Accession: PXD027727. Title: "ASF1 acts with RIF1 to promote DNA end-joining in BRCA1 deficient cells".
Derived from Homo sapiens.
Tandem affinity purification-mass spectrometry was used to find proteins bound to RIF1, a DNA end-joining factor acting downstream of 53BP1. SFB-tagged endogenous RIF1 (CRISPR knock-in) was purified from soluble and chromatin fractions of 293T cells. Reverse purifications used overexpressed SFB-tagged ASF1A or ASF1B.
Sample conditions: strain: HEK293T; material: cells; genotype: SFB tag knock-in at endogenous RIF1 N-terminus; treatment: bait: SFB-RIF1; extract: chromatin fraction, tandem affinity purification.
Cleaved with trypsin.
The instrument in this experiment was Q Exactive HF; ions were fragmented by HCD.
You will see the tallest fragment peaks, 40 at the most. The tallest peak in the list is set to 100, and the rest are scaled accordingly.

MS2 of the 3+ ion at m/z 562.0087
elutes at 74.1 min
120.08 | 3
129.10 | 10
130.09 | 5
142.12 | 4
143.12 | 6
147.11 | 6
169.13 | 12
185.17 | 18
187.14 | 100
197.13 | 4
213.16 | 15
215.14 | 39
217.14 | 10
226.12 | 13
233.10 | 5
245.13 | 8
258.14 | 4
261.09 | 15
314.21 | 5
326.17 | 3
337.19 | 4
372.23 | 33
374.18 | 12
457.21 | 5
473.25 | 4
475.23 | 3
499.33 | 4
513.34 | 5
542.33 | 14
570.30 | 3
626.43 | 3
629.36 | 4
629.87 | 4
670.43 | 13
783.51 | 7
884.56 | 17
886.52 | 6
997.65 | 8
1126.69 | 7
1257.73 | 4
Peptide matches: {"TLVLMEITIKGLPQK": "99%"}
Modifications: none; Chemical formula: C77H138N18O21S; Species: Homo sapiens; Stretches of unproven order: T1-L2, G11-L12, P13-Q14
Fragment matches: 129.10 [y1-18], 130.09 [y1-17], 147.11 [y1], 185.17 [internal-LV-28], 187.14 [a2], 197.13 [b2-18], 213.16 [internal-LV], 215.14 [b2], 217.14 [internal-LM-28], 226.12 [internal-PQ], 233.10 [internal-ME-28], 245.13 [internal-LM], 258.14 [y2-17], 261.09 [internal-ME], 314.21 [b3], 372.23 [y3], 374.18 [internal-LME], 473.25 [internal-VLME], 475.23 [internal-MEIT], 499.33 [y9^2+], 542.33 [y5], 629.36 [y11^2+], 629.87 [y11^2+ isotope], 670.43 [y6], 783.51 [y7], 884.56 [y8], 997.65 [y9], 1126.69 [y10], 1257.73 [y11]